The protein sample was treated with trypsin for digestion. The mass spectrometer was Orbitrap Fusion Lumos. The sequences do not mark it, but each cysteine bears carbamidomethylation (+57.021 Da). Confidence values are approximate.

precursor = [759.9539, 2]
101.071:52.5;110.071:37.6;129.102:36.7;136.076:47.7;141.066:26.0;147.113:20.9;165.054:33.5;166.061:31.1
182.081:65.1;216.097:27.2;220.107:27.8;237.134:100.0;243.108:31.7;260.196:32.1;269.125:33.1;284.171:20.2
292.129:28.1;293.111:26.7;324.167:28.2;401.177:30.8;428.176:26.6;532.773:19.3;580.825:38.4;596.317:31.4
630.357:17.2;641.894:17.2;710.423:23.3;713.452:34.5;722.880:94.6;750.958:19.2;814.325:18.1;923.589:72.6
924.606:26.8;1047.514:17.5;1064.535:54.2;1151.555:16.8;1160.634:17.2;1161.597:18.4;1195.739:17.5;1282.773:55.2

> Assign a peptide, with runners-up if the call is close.
VHSSGKPIPASVVLK
How sure: secure, 99%
Not ruled out: none in contention

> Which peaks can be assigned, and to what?
110.071 [imm H] | 129.102 [y1-H2O] | 147.113 [y1] | 237.134 [b2] | 260.196 [y2] | 324.167 [b3] | 580.825 [b12^2] | 596.317 [b6] | 630.357 [b13^2] | 641.894 [y13^2] | 710.423 [y14^2] | 713.452 [y7] | 750.958 [precursor-H2O^2] | 923.589 [y9] | 1160.634 [b12] | 1195.739 [y12] | 1282.773 [y13]

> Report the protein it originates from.
A-kinase anchor protein 4 (AKAP4, Q5JQC9), residues 354 to 368.